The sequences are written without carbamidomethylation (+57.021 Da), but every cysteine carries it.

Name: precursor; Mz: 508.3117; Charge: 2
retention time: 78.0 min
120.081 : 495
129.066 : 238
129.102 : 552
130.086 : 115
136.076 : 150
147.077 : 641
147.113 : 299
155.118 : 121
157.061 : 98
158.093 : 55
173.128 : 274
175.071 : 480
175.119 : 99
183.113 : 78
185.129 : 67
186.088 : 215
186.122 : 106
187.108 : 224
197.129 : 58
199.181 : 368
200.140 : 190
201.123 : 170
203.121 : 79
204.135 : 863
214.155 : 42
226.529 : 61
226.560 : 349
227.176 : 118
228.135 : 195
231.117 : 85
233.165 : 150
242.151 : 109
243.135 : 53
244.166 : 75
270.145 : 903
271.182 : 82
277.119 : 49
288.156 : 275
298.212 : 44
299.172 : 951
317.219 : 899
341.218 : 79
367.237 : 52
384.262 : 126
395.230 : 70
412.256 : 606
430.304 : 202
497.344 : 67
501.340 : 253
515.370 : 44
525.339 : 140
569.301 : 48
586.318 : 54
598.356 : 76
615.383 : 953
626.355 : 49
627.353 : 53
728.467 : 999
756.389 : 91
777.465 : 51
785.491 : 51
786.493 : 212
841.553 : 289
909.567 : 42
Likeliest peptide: SSLLNAIIGK
Confidence: 0.75
Not ruled out: SSLLNALIGK, 0.25
The I/L forms fit the peaks equally well.
Observed mass: 1014.609 Da
Peak labels (first sequence): y_1-H2O at 129.102, y_1-NH3 at 130.086, a_2 at 147.077, y_1 at 147.113, b_2-H2O at 157.061, internal-NA-CO at 158.093, internal-SL-CO at 173.128, b_2 at 175.071, internal-SL-H2O at 183.113, internal-AI at 185.129, internal-NA at 186.088, y_2-H2O at 186.122, y_2-NH3 at 187.108, internal-LL-CO at 199.181, internal-LN-CO at 200.140, internal-SL at 201.123, y_2 at 204.135, internal-LL at 227.176, internal-LN at 228.135, b_3-H2O at 270.145, b_3 at 288.156, internal-AII at 298.212, internal-LNA at 299.172, y_3 at 317.219, internal-LLN at 341.218, internal-LLNA at 412.256, y_4 at 430.304, y_5 at 501.340, b_6 at 586.318, y_6-NH3 at 598.356, y_6 at 615.383, y_7 at 728.467, y_8 at 841.553

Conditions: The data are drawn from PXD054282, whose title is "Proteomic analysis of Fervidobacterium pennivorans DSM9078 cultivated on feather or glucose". The sample was prepared from Fervidobacterium pennivorans DSM 9078. Recorded for this sample: strain: DSM 9078; genome: CP003260. Digestion enzyme: trypsin. MS instrument: Orbitrap Exploris 480.